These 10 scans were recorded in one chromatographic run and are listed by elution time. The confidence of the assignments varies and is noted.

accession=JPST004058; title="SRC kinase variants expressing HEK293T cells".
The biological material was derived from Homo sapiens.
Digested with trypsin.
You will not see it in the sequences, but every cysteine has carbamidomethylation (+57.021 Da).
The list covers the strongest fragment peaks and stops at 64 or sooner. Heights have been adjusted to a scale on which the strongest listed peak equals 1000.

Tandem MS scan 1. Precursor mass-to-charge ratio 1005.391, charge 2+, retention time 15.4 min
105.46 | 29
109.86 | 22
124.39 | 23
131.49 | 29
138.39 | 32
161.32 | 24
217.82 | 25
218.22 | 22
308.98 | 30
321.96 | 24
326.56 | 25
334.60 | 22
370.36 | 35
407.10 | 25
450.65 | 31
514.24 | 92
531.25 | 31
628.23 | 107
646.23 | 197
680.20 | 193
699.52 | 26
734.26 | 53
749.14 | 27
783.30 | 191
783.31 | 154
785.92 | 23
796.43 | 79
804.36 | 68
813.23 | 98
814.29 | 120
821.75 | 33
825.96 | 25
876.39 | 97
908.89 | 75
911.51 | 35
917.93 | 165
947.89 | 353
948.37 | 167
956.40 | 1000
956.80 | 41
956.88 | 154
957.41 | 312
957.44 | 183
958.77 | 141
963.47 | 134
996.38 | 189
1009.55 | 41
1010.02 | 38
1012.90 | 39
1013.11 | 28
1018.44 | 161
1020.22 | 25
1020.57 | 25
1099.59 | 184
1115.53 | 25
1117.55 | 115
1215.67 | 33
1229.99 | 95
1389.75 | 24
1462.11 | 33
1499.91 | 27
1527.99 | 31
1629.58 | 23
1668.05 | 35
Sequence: DVDDGSGS[+79.9663]PHSPHQLSS[+79.9663]K
Match confidence: long shot, 30%
Competing matches: DVDDGSGS[+79.9663]PHSPHQLS[+79.9663]SK - long shot, 15%; DVDDGSGSPHS[+79.9663]PHQLSS[+79.9663]K - long shot, 10%; DVDDGS[+79.9663]GSPHSPHQLSS[+79.9663]K - long shot, 10%
Too few site-determining ions to place the modification firmly.
Marked peaks under the best match: 514.24 is y4 | 628.23 is b7-18 | 646.23 is b7 | 783.31 is y14^2+ | 813.23 is b8 | 876.39 is y7 | 947.89 is y17^2+ | 956.40 is parent-98^2+ | 996.38 is parent-18^2+

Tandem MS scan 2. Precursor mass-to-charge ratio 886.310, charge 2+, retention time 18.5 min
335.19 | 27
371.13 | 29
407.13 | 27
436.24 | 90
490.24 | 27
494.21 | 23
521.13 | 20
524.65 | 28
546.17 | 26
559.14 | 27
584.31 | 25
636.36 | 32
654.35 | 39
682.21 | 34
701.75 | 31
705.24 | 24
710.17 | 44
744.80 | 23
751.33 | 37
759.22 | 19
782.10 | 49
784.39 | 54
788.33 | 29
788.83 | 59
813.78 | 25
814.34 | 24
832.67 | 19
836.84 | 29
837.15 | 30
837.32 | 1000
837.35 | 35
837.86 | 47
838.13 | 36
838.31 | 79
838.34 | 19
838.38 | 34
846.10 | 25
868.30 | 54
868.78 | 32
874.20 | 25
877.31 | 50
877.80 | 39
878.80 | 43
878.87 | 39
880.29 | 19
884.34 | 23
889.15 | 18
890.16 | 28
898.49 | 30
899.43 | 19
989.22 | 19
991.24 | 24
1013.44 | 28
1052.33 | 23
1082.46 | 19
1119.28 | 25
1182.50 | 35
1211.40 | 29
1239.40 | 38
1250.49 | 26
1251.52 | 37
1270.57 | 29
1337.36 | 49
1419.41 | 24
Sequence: T[+79.9663]HSDAS[+79.9663]DDEAFTTSK
Match confidence: toss-up, 55%
Competing matches: THS[+79.9663]DAS[+79.9663]DDEAFTTSK - toss-up, 40%
Too few site-determining ions to place the modification firmly.
Organism: Homo sapiens
Marked peaks under the best match: 335.19 is y3 | 436.24 is y4 | 494.21 is b5-98 | 521.13 is b4 | 546.17 is b10-98^2+ | 654.35 is y6 | 837.32 is parent-98^2+ | 874.20 is b7 | 877.31 is parent-18^2+ | 877.80 is parent-17^2+ | 989.22 is b8 | 1013.44 is y9 | 1082.46 is y10-98 | 1419.41 is b12-18

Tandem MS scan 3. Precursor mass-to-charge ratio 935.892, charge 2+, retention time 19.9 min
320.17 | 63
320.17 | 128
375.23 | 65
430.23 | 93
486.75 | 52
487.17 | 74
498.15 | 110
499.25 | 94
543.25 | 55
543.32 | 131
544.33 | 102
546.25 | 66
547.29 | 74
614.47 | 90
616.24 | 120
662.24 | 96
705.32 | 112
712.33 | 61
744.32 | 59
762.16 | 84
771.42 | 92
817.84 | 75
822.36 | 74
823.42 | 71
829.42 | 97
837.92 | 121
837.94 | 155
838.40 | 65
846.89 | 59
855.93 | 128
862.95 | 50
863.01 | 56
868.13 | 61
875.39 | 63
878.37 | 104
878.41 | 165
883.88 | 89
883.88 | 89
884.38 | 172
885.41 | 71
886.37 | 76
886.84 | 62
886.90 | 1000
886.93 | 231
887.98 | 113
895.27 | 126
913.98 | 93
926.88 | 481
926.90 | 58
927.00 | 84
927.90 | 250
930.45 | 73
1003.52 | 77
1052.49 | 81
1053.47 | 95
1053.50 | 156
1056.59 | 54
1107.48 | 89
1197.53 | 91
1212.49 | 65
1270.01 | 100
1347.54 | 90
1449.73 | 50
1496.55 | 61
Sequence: RYS[+79.9663]SSGTPSSAS[+79.9663]PALSR
Match confidence: long shot, 20%
Competing matches: RYSSSGT[+79.9663]PSSAS[+79.9663]PALSR - long shot, 15%; RYSSS[+79.9663]GTPSSAS[+79.9663]PALSR - long shot, 5%; RYSS[+79.9663]SGTPSSAS[+79.9663]PALSR - long shot, 5%
Too few site-determining ions to place the modification firmly.
Marked peaks under the best match: 320.17 is b2 | 375.23 is y3 | 487.17 is b3 | 543.32 is y5 | 886.90 is parent-98^2+ | 926.88 is parent-18^2+ | 1052.49 is y10 | 1496.55 is b14

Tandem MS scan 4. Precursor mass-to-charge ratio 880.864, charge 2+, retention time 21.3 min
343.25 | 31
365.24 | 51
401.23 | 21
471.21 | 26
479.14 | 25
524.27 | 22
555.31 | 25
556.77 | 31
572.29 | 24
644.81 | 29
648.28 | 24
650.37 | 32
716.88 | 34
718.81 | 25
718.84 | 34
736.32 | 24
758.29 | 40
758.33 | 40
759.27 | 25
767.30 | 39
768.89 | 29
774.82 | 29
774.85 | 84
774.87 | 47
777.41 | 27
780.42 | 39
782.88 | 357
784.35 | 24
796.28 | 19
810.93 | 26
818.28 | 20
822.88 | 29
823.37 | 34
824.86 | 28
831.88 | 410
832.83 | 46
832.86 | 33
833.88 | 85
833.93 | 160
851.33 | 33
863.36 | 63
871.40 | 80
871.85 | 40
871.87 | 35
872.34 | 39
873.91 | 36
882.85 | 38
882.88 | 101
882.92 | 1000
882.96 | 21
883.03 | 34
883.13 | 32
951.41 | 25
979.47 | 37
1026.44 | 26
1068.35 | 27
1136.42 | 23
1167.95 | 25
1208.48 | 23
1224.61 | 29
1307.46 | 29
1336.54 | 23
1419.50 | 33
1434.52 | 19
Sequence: NIVQHTT[+79.9663]DSS[+79.9663]LEEK
Match confidence: long shot, 30%
Competing matches: NIVQHTT[+79.9663]DS[+79.9663]SLEEK - long shot, 25%; NIVQHTTDS[+79.9663]S[+79.9663]LEEK - long shot, 20%; NIVQHT[+79.9663]TDS[+79.9663]SLEEK - long shot, 5%
Too few site-determining ions to place the modification firmly.
Marked peaks under the best match: 758.29 is y12-18^2+ | 767.30 is y12^2+ | 774.85 is y13-98^2+ | 831.88 is parent-98^2+ | 871.85 is parent-18^2+ | 872.34 is parent-17^2+ | 1068.35 is y8 | 1208.48 is y10-98 | 1336.54 is y11-98 | 1434.52 is y11

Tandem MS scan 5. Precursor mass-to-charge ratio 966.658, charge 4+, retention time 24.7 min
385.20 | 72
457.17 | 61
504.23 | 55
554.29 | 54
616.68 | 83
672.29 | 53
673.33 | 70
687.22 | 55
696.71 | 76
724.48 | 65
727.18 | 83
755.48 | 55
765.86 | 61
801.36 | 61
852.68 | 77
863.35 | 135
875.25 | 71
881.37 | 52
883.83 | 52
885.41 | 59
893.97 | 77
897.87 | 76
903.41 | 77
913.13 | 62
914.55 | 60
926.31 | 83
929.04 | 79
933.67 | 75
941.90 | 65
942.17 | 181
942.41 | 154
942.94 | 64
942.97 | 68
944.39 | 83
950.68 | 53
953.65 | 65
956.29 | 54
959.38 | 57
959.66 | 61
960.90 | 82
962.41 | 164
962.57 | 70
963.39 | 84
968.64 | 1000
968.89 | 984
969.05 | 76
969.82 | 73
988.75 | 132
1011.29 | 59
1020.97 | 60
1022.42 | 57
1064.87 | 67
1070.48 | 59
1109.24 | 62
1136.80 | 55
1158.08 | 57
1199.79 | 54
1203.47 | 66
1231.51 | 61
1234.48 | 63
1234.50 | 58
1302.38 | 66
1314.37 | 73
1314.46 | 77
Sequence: VGVEASEET[+79.9663]PQTSSSSARPGTPSDHQSQEAS[+79.9663]QFER
Match confidence: long shot, 15%
Competing matches: VGVEASEETPQTSSS[+79.9663]SARPGTPSDHQSQEAS[+79.9663]QFER - long shot, 5%; VGVEASEETPQTSSSSARPGT[+79.9663]PSDHQSQEAS[+79.9663]QFER - long shot, 5%; VGVEASEETPQTSSSS[+79.9663]ARPGTPSDHQSQEAS[+79.9663]QFER - long shot, 5%
Too few site-determining ions to place the modification firmly.
Marked peaks under the best match: 385.20 is b4 | 801.36 is b8 | 863.35 is y14^2+ | 941.90 is y17-98^2+ | 942.17 is parent-98^4+ | 942.41 is b18^2+ | 962.41 is parent-17^4+ | 1020.97 is b21-98^2+ | 1136.80 is y30^3+ | 1203.47 is y32^3+

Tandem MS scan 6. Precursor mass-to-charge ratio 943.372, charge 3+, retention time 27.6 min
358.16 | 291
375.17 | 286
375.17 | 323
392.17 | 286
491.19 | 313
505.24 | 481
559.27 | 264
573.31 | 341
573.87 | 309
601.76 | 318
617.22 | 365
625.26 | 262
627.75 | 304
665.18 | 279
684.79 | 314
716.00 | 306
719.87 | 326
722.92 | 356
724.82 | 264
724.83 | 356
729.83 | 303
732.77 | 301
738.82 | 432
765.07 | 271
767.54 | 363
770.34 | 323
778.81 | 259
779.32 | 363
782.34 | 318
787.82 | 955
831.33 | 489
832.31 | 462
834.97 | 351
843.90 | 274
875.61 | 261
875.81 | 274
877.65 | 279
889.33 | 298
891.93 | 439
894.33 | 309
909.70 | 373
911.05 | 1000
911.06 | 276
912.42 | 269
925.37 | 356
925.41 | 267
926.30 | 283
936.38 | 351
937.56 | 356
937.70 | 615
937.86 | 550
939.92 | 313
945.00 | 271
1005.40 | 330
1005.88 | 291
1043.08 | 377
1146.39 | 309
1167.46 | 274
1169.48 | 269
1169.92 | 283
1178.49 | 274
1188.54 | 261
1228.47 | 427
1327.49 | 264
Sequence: CTLPEHES[+79.9663]PSQDISDACEAESTER
Match confidence: toss-up, 60%
Competing matches: CTLPEHESPSQDIS[+79.9663]DACEAESTER - long shot, 10%; CTLPEHESPS[+79.9663]QDISDACEAESTER - long shot, 10%; CTLPEHESPSQDISDACEAES[+79.9663]TER - long shot, 5%
Too few site-determining ions to place the modification firmly.
Organism: Homo sapiens
Marked peaks under the best match: 375.17 is b3 | 491.19 is y8^2+ | 627.75 is y11^2+ | 738.82 is b13-98^2+ | 778.81 is b13-18^2+ | 782.34 is b14-98^2+ | 787.82 is b13^2+ | 831.33 is b14^2+ | 937.70 is parent-17^3+ | 1167.46 is y10 | 1178.49 is y21-98^2+ | 1327.49 is b23^2+

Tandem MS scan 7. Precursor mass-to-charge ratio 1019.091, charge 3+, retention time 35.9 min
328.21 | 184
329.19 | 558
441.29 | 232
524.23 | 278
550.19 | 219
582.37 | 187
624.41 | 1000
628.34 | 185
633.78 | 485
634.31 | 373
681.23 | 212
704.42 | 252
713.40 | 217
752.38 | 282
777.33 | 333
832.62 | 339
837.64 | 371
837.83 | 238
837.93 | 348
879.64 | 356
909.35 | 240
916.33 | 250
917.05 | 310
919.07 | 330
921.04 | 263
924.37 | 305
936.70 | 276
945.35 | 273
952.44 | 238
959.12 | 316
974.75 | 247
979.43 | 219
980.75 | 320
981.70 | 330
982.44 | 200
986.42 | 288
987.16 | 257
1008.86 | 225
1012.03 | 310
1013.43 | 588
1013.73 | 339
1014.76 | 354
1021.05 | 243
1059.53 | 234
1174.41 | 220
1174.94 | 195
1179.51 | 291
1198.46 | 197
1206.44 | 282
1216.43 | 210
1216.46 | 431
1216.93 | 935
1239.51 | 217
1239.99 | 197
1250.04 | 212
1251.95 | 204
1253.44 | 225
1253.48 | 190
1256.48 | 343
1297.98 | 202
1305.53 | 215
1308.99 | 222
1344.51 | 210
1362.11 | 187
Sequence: no peptide assigned

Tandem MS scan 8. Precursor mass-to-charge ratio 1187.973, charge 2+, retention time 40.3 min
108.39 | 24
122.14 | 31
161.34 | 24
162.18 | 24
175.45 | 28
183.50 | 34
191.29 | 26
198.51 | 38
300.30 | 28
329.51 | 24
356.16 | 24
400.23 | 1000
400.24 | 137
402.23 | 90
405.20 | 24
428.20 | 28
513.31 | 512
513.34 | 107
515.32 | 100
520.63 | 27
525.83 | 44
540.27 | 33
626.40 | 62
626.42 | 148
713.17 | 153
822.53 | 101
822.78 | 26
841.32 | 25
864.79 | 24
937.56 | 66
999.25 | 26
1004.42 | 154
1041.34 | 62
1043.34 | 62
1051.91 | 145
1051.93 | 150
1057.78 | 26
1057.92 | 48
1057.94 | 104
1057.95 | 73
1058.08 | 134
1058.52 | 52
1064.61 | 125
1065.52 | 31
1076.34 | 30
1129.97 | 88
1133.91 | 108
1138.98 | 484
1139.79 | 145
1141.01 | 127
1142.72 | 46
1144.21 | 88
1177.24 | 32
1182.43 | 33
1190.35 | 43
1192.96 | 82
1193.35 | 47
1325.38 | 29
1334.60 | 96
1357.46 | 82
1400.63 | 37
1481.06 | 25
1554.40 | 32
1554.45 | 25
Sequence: DS[+79.9663]ALQDTDDS[+79.9663]DDDPVLIPGAR
Match confidence: likely, 70%
Competing matches: DSALQDT[+79.9663]DDS[+79.9663]DDDPVLIPGAR - long shot, 20%
Too few site-determining ions to place the modification firmly.
Organism: Homo sapiens
Marked peaks under the best match: 400.23 is y4 | 513.31 is y5 | 626.40 is y6 | 822.53 is y8 | 937.56 is y9 | 1041.34 is b9 | 1138.98 is parent-98^2+ | 1334.60 is y12

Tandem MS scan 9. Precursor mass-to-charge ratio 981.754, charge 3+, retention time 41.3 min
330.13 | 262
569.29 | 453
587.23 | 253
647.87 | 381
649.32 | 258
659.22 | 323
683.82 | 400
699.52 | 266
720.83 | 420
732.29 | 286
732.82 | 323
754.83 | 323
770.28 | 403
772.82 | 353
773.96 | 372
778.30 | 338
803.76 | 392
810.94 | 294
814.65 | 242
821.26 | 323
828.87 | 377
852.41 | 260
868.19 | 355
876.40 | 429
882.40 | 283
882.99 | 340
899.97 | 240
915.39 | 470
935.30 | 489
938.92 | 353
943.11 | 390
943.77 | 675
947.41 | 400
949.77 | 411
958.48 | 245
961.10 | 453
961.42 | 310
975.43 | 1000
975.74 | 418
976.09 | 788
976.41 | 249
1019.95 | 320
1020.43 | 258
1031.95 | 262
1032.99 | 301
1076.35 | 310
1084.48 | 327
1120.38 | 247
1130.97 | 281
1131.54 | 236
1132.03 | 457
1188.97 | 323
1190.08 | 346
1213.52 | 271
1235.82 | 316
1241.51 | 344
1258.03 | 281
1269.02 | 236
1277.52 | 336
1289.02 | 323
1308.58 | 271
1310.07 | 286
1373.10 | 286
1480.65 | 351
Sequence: AEETSS[+79.9663]PVIGELWS[+79.9663]PDQTAEASHVSR
Match confidence: likely, 65%
Competing matches: AEETS[+79.9663]SPVIGELWS[+79.9663]PDQTAEASHVSR - long shot, 10%
Too few site-determining ions to place the modification firmly.
Marked peaks under the best match: 330.13 is b3 | 587.23 is b6-98 | 649.32 is y12^2+ | 683.82 is y13-98^2+ | 732.82 is y13^2+ | 882.40 is y15^2+ | 975.43 is y17^2+ | 975.74 is parent-18^3+ | 976.09 is parent-17^3+ | 976.41 is b9-18 | 1031.95 is y18^2+ | 1213.52 is y21^2+

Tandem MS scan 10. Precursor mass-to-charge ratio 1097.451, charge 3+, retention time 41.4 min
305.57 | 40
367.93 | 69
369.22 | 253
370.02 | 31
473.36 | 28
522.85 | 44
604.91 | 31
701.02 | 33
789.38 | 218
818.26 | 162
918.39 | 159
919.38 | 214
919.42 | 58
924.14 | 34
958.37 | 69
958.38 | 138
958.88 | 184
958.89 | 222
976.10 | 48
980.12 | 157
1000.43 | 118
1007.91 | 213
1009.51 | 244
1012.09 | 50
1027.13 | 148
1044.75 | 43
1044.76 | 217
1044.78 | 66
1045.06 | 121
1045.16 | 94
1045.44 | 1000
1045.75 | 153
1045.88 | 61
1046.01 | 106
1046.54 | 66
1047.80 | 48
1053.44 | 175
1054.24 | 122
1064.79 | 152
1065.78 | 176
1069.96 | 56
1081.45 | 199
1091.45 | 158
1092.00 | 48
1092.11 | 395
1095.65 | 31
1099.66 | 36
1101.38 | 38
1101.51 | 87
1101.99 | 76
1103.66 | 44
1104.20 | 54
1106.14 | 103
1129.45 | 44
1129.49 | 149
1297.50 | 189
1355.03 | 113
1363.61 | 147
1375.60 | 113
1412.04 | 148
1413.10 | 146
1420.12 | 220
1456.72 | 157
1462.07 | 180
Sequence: ASPITNDGEDEFVPSDGLDKDEY[+79.9663]TFS[+79.9663]PGK
Match confidence: long shot, 20%
Competing matches: ASPITNDGEDEFVPS[+79.9663]DGLDKDEYTFS[+79.9663]PGK - long shot, 15%; ASPITNDGEDEFVPSDGLDKDEYT[+79.9663]FS[+79.9663]PGK - long shot, 15%
Too few site-determining ions to place the modification firmly.
Marked peaks under the best match: 369.22 is b4 | 958.37 is y16^2+ | 1000.43 is b10 | 1007.91 is y17^2+ | 1044.76 is y27^3+ | 1064.79 is parent-98^3+ | 1081.45 is y18^2+ | 1091.45 is parent-18^3+ | 1101.99 is b21^2+ | 1129.45 is b11 | 1375.60 is b13